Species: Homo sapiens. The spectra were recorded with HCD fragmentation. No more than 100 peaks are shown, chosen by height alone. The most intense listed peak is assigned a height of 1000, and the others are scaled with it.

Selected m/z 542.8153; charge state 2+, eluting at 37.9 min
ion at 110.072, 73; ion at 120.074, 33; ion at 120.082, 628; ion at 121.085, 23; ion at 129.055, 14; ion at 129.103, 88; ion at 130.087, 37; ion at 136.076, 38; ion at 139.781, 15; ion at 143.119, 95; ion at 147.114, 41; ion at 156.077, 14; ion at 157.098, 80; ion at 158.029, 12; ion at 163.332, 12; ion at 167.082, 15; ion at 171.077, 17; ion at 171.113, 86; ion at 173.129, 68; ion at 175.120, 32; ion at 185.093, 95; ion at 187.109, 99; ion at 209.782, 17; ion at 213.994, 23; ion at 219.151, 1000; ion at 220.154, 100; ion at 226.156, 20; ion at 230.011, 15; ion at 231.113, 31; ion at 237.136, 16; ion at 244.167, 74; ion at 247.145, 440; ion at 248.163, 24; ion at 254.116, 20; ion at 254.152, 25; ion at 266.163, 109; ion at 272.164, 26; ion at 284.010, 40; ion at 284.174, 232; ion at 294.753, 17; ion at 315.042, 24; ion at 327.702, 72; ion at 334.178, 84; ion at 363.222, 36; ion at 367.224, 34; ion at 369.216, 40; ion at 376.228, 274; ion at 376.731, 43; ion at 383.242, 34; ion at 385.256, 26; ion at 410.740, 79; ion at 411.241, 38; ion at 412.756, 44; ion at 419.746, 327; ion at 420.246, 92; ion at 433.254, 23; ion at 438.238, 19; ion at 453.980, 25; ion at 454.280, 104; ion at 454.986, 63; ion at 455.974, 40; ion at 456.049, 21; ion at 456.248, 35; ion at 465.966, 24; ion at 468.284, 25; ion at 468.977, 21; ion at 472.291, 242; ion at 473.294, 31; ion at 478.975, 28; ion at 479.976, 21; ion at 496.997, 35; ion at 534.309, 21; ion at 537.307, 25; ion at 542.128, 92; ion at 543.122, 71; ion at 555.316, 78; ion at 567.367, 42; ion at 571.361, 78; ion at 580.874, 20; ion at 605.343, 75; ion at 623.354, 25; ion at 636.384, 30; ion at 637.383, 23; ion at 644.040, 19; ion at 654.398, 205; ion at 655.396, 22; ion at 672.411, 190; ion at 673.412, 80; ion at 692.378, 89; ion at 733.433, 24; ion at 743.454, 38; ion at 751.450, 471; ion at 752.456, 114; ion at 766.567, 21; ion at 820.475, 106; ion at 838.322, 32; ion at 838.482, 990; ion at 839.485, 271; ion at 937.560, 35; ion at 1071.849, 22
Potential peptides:
1. FVSPSLAVHK (confidence 0.99)
Mods: none | Elemental formula: C51H81N13O13 | Calculated monoisotopic mass: 1083.6077 Da | Explained intensity: 76% | Taxon: Homo sapiens
Assignments:
imm. H	110.072
imm. F	120.082
imm. F+i	121.085
y1-18	129.103
y1-17	130.087
int(AV-28)	143.119
y1	147.114
int(SP-28)	157.098
int(SP-18)	167.082
int(AV)	171.113
int(SP)	185.093
int(VS)	187.109
a2	219.151
a2+i	220.154
int(VH)	237.136
b2	247.145
int(SLA-18)	254.152
y2-18	266.163
int(SLA)	272.164
y2	284.174
y6^2	327.702
b3	334.178
y7-18^2	367.224
int(PSLA)	369.216
y7^2	376.228
y7^2+i	376.731
y3	383.242
y8-18^2	410.740
y8-18^2+i	411.241
y8^2	419.746
y8^2+i	420.246
y4	454.280
int(PSLAV)	468.284
y5	567.367
int(PSLAVH)	605.343
y6-18	636.384
y6-18+i	637.383
y6	654.398
y6+i	655.396
y7-18	733.433
y7	751.450
y7+i	752.456
y8-18	820.475
y8	838.482
y8+i	839.485
y9	937.560